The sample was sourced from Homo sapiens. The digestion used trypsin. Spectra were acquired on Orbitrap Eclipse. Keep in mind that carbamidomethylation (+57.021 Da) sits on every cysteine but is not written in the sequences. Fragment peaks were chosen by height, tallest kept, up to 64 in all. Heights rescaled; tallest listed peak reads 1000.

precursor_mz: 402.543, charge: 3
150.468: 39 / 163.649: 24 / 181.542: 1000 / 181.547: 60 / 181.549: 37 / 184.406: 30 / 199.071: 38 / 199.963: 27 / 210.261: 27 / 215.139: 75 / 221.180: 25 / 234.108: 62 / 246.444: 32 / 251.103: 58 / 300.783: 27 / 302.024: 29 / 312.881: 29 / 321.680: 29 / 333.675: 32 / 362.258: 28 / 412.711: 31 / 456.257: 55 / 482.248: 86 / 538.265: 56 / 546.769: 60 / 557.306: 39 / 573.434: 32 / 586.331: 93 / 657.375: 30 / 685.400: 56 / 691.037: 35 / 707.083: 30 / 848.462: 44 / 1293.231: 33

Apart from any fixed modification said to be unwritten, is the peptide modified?
Modifications to report: none.

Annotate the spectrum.
215.139: a(2)
482.248: y(8)++
546.769: y(9)++
586.331: y(5)
685.400: y(6)
848.462: y(7)

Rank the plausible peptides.
LEDYVARPDK (99%)

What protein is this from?
26S proteasome regulatory subunit 6B (PSMC4, P43686), residues 360 to 369.

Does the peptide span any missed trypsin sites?
No.

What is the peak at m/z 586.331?
The peak at m/z 586.331 comes from y(5), that is, the last 5 residues (ARPDK), charge 1+.

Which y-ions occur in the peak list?
y5, y6, y7, y8 and y9.